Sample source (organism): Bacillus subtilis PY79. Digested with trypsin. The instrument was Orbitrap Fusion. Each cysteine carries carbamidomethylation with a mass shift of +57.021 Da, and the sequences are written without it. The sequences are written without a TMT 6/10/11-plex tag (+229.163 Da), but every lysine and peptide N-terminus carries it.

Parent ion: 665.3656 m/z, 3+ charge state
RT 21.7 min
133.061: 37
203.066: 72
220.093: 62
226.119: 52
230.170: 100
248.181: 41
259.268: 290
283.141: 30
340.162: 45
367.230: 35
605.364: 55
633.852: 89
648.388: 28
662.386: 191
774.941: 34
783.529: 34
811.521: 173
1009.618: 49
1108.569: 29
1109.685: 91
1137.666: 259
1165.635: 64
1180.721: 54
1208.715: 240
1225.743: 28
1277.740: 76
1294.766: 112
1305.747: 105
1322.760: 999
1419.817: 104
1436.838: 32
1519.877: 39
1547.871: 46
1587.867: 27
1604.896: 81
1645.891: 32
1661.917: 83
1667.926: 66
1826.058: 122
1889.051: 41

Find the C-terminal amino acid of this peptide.
Asparagine, N.

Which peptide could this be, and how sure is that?
HSKPTQANPQGGISN
Confidence in the match: 99%

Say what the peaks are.
m/z 133.06: y1
m/z 203.07: y2-NH3
m/z 220.09: y2
m/z 226.12: int PQ
m/z 230.17: whole tag
m/z 283.14: int ANP
m/z 340.16: int NPQ
m/z 367.23: b1
m/z 783.53: a3
m/z 811.52: b3
m/z 1009.62: b5
m/z 1180.72: a7
m/z 1208.72: b7
m/z 1294.77: a8
m/z 1322.76: b8
m/z 1419.82: b9
m/z 1519.88: a10
m/z 1547.87: b10
m/z 1587.87: b11-NH3
m/z 1604.90: b11
m/z 1661.92: b12

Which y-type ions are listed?
y1 and y2.

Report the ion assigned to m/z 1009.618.
m/z 1009.618 = b5; the first 5 residues (HSKPT), charge 1+.

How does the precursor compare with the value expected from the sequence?
That is an error of +0.1 ppm, since the calculated m/z is 665.3655.